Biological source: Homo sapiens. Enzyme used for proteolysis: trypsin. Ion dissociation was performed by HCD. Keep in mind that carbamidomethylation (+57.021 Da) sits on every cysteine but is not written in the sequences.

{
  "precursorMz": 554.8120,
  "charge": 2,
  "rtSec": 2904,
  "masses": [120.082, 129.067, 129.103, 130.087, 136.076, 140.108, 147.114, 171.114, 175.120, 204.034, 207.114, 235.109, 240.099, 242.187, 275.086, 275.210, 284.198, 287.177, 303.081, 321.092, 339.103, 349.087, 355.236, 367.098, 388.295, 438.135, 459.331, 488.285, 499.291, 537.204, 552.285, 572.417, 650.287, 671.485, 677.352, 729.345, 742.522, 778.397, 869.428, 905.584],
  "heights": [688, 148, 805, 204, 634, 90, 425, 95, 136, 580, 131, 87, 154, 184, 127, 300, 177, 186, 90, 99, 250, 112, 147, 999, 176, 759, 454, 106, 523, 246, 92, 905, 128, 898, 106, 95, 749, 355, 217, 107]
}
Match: [Carbamyl]-CYAVIALKK
Match confidence: high, 90%
PTMs: carbamylation on the N-terminus
Monoisotopic mass: 1107.6111 Da
Explained intensity: 51%
Cleavages seen: 8 of 8
From protein: Probable methyltransferase-like protein 25 (METTL25, Q8N6Q8)
Protein's organism: Homo sapiens
Residues whose order the peaks leave open: none
Ion assignments:
129.103  y1-H2O
130.087  y1-NH3
136.076  imm Y
147.114  y1
171.114  AV internal
207.114  YA-CO internal
235.109  YA internal
242.187  LK internal
275.210  y2
284.198  AVI internal
355.236  AVIA internal
388.295  y3
459.331  y4
572.417  y5
671.485  y6
742.522  y7
905.584  y8